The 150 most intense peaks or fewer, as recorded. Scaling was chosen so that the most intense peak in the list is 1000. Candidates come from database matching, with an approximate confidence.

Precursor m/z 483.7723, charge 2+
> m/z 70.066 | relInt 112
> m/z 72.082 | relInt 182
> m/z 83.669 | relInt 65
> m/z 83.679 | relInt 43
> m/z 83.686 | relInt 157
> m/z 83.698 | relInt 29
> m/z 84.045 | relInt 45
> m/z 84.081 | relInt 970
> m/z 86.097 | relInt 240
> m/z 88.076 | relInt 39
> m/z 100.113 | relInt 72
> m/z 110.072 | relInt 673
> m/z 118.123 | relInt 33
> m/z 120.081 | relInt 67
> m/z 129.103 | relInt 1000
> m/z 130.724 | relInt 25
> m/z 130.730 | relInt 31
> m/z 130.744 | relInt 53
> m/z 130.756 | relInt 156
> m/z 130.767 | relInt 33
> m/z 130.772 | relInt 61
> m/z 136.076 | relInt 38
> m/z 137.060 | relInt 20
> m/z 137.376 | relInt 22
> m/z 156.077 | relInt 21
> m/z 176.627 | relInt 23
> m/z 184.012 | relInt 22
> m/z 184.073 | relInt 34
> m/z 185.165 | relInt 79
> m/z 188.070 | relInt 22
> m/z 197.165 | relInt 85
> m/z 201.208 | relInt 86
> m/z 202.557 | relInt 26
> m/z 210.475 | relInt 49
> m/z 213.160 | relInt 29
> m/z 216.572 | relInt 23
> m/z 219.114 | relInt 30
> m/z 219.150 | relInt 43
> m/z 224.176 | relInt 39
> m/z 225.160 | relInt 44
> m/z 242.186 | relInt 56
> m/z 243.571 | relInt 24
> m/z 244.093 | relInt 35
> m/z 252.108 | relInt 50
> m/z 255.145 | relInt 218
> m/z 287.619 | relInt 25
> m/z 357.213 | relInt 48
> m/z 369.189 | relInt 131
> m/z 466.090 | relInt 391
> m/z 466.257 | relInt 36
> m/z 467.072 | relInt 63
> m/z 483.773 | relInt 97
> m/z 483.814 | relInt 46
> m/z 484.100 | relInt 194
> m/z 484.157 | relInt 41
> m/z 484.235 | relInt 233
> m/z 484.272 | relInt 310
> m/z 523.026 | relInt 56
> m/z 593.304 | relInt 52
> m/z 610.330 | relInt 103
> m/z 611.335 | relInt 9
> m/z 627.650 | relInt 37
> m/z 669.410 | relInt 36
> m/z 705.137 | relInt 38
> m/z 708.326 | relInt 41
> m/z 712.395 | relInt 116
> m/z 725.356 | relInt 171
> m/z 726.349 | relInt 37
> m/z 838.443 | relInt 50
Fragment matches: {"255.15": "y2 +HV", "369.19": "y3 +N", "610.33": "y6 +GAI", "725.36": "y7 +D", "838.44": "y8 +L", "242.19": "b2 +KL", "357.21": "b3 +D", "712.40": "b7", "593.30": "y6-17", "708.33": "y7-17", "224.18": "b2-18", "225.16": "b2-17", "483.77": "prec^2+", "244.09": "internal DGA", "72.08": "imm. V", "84.08": "imm. K-17", "86.10": "imm. L/I", "110.07": "imm. H", "611.34": "y6 isotope"}
Hits: {"KLDGAINHV": "99%"}
Elemental formula: C42H71N13O13
Calculated mass: 965.5294 Da
Share of listed intensity explained: 43%
Backbone bonds with an ion: 5 of 8
From protein: ATP-dependent RNA helicase DHX58 (DHX58, Q96C10)
Observed mass: 965.530 Da

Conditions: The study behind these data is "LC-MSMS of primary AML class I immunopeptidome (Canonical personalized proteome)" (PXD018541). Organism of origin: Homo sapiens. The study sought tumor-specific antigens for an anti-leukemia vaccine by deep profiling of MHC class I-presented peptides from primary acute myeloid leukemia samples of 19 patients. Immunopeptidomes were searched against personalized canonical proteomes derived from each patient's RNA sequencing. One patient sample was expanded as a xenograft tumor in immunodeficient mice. Sample details: material: leukemic blasts; clinical group: acute myeloid leukemia; extract: MHC class I peptides. The peptides were measured without protease digestion. Data were collected on Q Exactive HF.